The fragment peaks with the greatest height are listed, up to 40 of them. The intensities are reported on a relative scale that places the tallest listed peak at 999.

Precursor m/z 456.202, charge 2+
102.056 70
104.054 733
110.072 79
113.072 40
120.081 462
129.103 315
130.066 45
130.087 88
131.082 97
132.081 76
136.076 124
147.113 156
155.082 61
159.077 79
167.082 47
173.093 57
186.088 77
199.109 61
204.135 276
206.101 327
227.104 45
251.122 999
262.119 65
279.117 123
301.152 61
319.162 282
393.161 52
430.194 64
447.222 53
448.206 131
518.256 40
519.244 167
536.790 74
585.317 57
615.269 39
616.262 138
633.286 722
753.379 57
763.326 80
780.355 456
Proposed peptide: MFNAEN[Deamidated]GK [high]
Elemental formula: C38H58N10O14S
Theoretical neutral mass: 910.3855 Da
Explained intensity: 79%
Organism: Homo sapiens
Neutral mass: 910.389 Da
Order not shown by the fragments: none
Assignments:
m/z 102.056: imm E
m/z 104.054: imm M
m/z 120.081: imm F
m/z 129.103: y1-H2O
m/z 130.087: y1-NH3
m/z 147.113: y1
m/z 186.088: internal NA
m/z 204.135: y2
m/z 251.122: a2
m/z 262.119: internal FN
m/z 279.117: b2
m/z 301.152: y3-H2O
m/z 319.162: y3
m/z 393.161: b3
m/z 430.194: y4-H2O
m/z 448.206: y4
m/z 519.244: y5
m/z 616.262: y6-NH3
m/z 633.286: y6
m/z 763.326: y7-NH3
m/z 780.355: y7

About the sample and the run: In terms of species, the sample is from Homo sapiens. Sample details: strain: HMEC; material: cell line. Peptides were generated by digestion with trypsin. Which fragmentation method? HCD.